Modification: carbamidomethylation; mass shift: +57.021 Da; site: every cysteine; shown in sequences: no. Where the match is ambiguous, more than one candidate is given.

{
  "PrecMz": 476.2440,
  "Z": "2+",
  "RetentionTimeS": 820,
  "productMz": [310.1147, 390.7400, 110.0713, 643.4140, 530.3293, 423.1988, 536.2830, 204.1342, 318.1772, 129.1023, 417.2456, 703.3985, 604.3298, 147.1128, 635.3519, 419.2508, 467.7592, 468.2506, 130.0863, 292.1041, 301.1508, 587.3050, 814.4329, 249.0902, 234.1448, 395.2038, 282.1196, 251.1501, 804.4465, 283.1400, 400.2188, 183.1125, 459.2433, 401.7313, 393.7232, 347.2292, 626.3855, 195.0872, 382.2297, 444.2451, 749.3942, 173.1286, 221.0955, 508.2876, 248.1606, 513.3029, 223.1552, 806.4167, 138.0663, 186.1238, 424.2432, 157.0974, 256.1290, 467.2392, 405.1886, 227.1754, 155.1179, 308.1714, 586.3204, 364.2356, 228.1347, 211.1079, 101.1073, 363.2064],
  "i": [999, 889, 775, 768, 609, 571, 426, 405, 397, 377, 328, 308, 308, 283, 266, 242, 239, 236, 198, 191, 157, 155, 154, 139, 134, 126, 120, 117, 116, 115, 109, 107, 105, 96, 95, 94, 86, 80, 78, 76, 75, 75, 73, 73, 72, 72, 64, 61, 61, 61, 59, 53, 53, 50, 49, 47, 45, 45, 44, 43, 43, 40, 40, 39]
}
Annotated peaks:
y1 147.1128
y2 234.1448
y3 347.2292
y5 604.3298
y6 703.3985
y7 804.4465
b2 249.0902
y1-H2O 129.1023
y1-NH3 130.0863
y4-NH3 459.2433
y5-H2O 586.3204
y5-NH3 587.3050
y7-H2O(2+) 393.7232
a2 221.0955
precursor-CH4SO(2+) 444.2451
precursor-H2O(2+) 467.2392
immonium K 101.1073
Match: M(+15.99)TVQELSK (very high, 99%)
PTMs: oxidation on M1 | Formula: C39H70N10O15S | Calculated monoisotopic mass: 950.4743 Da | Matched intensity: 21% | Bonds covered: 6 of 7 | Residues the ladder does not order: Q4-E5
Apparently also in the isolation window: DGHLIVNGK [z=2] - y2 204.1342, b3 310.1147, y3 318.1772, y4 417.2456, b4 423.1988, y5 530.3293, b5 536.2830, b6 635.3519, y6 643.4140, b7 749.3942, b8 806.4167

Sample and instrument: Proteins were cut into peptides with trypsin. Run on Orbitrap Exploris 480, fragmented with HCD.